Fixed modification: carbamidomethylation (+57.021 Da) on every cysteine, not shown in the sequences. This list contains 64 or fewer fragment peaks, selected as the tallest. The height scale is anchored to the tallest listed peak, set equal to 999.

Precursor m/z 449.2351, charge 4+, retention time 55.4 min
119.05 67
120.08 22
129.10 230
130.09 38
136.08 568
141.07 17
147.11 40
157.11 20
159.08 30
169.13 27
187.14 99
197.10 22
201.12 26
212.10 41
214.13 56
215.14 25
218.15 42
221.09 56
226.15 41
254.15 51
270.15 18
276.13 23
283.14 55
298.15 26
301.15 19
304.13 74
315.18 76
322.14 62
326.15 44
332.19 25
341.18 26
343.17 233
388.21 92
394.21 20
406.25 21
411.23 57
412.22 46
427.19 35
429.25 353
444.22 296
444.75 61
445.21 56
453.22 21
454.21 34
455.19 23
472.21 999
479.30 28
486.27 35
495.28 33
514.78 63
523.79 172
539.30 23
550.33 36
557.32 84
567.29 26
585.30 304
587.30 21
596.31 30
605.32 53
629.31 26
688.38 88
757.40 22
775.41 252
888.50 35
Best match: RGEEIYGTISMKPNAK (very high)
Modified residues: none
Elemental formula: C77H128N22O25S
Theoretical neutral mass: 1792.9142 Da
Precursor error: -1.6 ppm
Precursor neutral mass: 1792.911 Da
Order not shown by the fragments: R1-G2, M11-K12
Fragment assignments:
- 472.21: b4
- 136.08: imm. Y
- 429.25: y4
- 585.30: b5
- 444.22: a4
- 775.41: y7
- 343.17: b3
- 129.10: y1-H2O
- 523.79: y10(2+)
- 187.14: int(TI-CO)
- 388.21: y7(2+)
- 688.38: y6
- 315.18: a3
- 304.13: int(YGT-H2O)
- 514.78: y10-H2O(2+)
- 322.14: int(YGT)
- 444.75: y8(2+)
- 411.23: y4-H2O
- 221.09: int(YG)
- 214.13: b2
- 283.14: int(PNA)
- 605.32: y11(2+)
- 412.22: y4-NH3
- 326.15: b3-NH3
- 218.15: y2
- 226.15: int(KP)
- 212.10: int(PN)
- 147.11: y1
- 130.09: y1-NH3
- 486.27: y9-H2O(2+)
- 888.50: y8
- 454.21: b4-H2O
- 495.28: y9(2+)
- 159.08: int(GT)
- 596.31: y11-H2O(2+)
- 567.29: b5-H2O
- 201.12: y2-NH3
- 332.19: y3
- 215.14: int(TI)
- 455.19: b4-NH3
- 197.10: b2-NH3
- 757.40: y7-H2O
- 141.07: int(GT-H2O)

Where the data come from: The sample was taken from Homo sapiens. The protease used was trypsin. Precursors were fragmented using HCD.